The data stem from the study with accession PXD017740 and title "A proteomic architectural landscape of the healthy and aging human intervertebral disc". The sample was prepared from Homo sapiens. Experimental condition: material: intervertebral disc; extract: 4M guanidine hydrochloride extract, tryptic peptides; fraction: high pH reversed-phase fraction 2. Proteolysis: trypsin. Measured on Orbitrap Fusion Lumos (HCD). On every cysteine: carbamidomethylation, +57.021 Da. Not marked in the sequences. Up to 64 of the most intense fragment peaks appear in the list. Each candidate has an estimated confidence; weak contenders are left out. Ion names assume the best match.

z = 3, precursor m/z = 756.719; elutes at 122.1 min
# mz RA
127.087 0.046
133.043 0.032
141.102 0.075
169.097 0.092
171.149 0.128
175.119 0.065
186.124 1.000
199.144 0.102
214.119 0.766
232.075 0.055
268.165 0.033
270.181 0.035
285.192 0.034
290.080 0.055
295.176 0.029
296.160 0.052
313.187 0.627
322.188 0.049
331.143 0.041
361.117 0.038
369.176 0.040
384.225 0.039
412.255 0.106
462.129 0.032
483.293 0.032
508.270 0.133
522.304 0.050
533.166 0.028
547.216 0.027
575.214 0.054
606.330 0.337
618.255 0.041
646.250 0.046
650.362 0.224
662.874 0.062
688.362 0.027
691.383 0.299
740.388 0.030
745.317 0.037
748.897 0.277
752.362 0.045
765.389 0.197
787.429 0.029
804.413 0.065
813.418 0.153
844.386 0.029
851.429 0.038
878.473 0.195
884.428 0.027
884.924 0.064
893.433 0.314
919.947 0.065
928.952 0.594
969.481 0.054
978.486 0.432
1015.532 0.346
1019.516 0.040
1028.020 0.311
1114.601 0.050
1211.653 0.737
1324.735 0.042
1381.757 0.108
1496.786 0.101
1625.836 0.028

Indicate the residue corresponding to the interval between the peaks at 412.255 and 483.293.
Gap 71.038: alanine (A), residue mass 71.037.

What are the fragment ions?
ion	m/z
a2	186.124
b2	214.119
y10	1211.653
b3	313.187
y16^2+	928.952
y17^2+	978.486
y8	1015.532
y10^2+	606.330
y15^2+	893.433
y18^2+	1028.020
y12^2+	691.383
y13^2+	748.897
y5	650.362
y6	765.389
y7	878.473
y14^2+	813.418
y8^2+	508.270
int VV-CO	171.149
y12	1381.757
b4	412.255
int VV	199.144
y13	1496.786
y1	175.119
y14-H2O^2+	804.413
y16-H2O^2+	919.947
y15-NH3^2+	884.924
y11^2+	662.874
int CE	290.080
int AC	232.075
y17-H2O^2+	969.481
b3-NH3	296.160
y9	1114.601
y4	522.304
y2	322.188
y11	1324.735
int VAC	331.143
y18-NH3^2+	1019.516
int ACE	361.117
int VVA	270.181
a3	285.192
int GLP	268.165
b5	483.293
imm C(cam)	133.043
int CEN[Deamidated]G	462.129
y13-NH3^2+	740.388
b3-H2O	295.176
y14	1625.836
y15-H2O^2+	884.428

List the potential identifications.
NVVVACEN[Deamidated]GLPVHLDQSIFR
Confidence in the match: firm, 99%
Other possibilities: none close

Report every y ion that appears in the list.
y1, y2, y4, y5, y6, y7, y8, y9, y10, y11, y12, y13, y14, y15, y16, y17 and y18.